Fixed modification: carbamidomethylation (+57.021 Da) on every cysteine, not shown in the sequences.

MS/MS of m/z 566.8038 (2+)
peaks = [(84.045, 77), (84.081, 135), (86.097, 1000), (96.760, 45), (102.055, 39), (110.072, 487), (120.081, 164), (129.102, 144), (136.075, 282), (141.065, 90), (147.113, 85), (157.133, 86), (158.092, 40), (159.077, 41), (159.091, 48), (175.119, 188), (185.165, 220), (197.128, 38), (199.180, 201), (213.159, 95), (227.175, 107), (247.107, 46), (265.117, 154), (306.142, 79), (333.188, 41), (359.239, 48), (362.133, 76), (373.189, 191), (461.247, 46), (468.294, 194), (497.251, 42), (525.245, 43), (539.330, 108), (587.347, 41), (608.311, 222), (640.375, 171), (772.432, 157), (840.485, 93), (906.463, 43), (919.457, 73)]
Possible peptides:
1. EYSLTAPPVR - confident
Formula: C51H81N13O16
Calculated monoisotopic mass: 1131.5924 Da
Mass error: +0.6 ppm
Share of listed intensity explained: 45%
From protein: Glutamine amidotransferase-like class 1 domain-containing protein 1 (TRIADDRAFT_63511, B3RLJ2)
Order not shown by the fragments: E1-Y2, S3-L4, P7-V9
Peak annotations: 175.119 [y1] | 468.294 [y4] | 539.330 [y5] | 640.375 [y6] | 840.485 [y8] | 158.092 [y1-NH3] | 362.133 [b3-H2O] | 102.055 [a1] | 265.117 [a2] | 197.128 [internal PV] | 84.045 [immonium E-H2O] | 86.097 [immonium L/I] | 136.075 [immonium Y]

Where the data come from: The specimen is from Trichoplax sp. H2. Conditions of this sample: material: whole animals. Cleaved with trypsin. Fragment spectra were generated by HCD and measured on Q Exactive.